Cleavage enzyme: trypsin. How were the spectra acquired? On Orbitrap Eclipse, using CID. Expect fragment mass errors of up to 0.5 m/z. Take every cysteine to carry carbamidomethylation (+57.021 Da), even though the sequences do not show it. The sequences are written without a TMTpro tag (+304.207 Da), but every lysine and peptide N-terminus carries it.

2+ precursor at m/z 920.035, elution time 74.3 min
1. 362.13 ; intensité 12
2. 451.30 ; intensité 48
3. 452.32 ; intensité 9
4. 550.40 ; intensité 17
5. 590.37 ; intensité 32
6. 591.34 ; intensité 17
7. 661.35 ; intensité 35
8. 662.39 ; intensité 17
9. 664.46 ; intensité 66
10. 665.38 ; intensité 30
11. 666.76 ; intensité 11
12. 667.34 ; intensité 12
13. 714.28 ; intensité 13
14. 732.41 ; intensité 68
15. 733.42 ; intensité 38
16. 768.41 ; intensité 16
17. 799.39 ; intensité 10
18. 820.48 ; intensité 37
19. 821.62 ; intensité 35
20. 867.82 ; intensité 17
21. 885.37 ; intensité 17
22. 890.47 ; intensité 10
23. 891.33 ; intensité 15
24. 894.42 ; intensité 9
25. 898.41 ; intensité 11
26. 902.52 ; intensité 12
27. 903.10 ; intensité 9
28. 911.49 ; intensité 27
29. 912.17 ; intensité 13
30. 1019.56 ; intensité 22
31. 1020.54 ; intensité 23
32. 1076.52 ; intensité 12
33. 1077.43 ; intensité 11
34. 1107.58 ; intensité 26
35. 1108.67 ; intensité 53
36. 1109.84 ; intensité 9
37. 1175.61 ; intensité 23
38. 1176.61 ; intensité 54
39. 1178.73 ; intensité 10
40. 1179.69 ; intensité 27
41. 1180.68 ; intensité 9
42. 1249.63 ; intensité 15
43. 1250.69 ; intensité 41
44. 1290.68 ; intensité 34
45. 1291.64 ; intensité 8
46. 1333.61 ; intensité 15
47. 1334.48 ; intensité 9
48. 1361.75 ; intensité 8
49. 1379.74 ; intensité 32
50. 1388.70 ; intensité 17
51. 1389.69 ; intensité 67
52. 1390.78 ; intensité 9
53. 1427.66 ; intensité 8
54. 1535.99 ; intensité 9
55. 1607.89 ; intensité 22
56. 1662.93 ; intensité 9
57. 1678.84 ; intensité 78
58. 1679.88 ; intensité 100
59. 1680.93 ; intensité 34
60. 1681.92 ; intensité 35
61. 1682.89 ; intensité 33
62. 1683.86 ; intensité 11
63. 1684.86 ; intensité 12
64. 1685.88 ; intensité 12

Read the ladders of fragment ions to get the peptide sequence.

Precursor at m/z 920.035 and 2+, hence neutral mass 1838.055 Da.

y ladder as read from the C-terminus, with water plus a proton (19.018) as the base:
y1 451.30: +432.28 = K(+304.21)
y2 550.40: +99.10 = V
y3 664.46: +114.06 = N
y? 820.48: +156.02 = a gap that may be R, or G + V (this step gives no order)
y? 1107.58: +287.10 = a gap that may be M + R, or T + W (this step gives no order)
y? 1178.73: +71.15 = A
y? 1249.63: +70.90 = A
Intact peptide (MH+) less the final y ion: 589.43 = a gap that may be E + R, or V + W, after taking off the terminal +304.21 (this step gives no order)

From a start of one proton (1.007), the b ions read from the N-terminal end:
b1 362.13: +361.12 = G with the terminal +304.21
b3 590.37: +228.24 = a gap that may be D + L/I, or E + V, or M + P, or N + N (this step gives no order)
b4 661.35: +70.98 = A
b5 732.41: +71.06 = A
b7 1019.56: +287.15 = a gap that may be M + R, or T + W (this step gives no order)
b8 1076.52: +56.96 = G
b9 1175.61: +99.09 = V
b11 1388.70: +213.09 = a gap that may be G + R, or N + V (this step gives no order)
Spacing between the final b ion and MH+ minus water: 432.35 = K(+304.21)

These singly charged ions give only part of the sequence: G<gap 228.24>AA<gap 287.15>GVNVK.

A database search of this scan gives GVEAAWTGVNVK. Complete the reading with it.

Gap 228.24 -> VE (228.111)
Gap 287.15 -> WT (287.127)
Peptide mass: 1838.055 Da (calculated).

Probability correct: 99%
Peak assignments: 362.13 = b1 | 451.30 = y1 | 452.32 = y1 M+1 | 550.40 = y2 | 590.37 = b3 | 661.35 = b4 | 662.39 = b4 M+1 | 664.46 = y3 | 665.38 = y3 M+1 | 732.41 = b5 | 733.42 = b5 M+1 | 820.48 = y5 | 890.47 = a6 | 1019.56 = b7 | 1076.52 = b8 | 1107.58 = y7 | 1175.61 = b9 | 1178.73 = y8 | 1249.63 = y9 | 1361.75 = y10-NH3 | 1388.70 = b11